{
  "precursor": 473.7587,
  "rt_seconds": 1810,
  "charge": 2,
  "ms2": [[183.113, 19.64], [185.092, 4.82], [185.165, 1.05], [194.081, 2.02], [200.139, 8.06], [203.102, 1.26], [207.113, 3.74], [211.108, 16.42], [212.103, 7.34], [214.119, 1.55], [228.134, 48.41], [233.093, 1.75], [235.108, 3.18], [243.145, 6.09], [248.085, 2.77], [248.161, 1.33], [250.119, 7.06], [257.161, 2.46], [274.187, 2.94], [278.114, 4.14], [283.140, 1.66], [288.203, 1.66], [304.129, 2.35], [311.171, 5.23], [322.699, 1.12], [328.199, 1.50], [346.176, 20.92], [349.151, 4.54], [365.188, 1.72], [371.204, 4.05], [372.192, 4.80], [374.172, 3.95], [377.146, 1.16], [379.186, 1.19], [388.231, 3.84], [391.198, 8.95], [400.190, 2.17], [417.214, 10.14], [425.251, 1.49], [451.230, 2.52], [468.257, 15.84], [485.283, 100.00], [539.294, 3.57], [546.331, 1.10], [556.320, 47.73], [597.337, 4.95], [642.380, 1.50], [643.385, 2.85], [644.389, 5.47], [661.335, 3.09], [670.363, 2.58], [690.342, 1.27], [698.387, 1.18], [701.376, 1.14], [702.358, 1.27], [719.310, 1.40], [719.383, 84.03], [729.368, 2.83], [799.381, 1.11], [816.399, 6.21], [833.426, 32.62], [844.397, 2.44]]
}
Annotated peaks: y2 +VR (274.187); y3 +N (388.231); y4 +P (485.283); y4 2+ (243.145); y5 +A (556.320); y6 +Y (719.383); y7 +N (833.426); y7 2+ (417.214); b2 +LN (228.134); b3 +Y (391.198); y2-NH3 (257.161); y3-NH3 (371.204); y4-NH3 (468.257); y5-NH3 (539.294); y6-NH3 (702.358); y7-NH3 (816.399); b2-NH3 (211.108); b3-NH3 (374.172); a2 (200.139); int(YA-CO) (207.113); int(PN) (212.103); int(NV) (214.119); int(YA) (235.108); int(NY-CO) (250.119); int(NY) (278.114); int(APN) (283.140); int(PNV) (311.171); int(NYA) (349.151)
Peptide candidates: {"LNYAPNVR": 0.99}
Monoisotopic mass: 945.5032 Da
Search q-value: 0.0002

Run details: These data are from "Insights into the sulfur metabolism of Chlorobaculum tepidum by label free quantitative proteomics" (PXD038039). The analysed material came from Chlorobaculum tepidum TLS. Conditions of this sample: material: extracellular sulfur globules; time: 20 hours post incubation. Protease used: trypsin. Method used for fragmentation: HCD.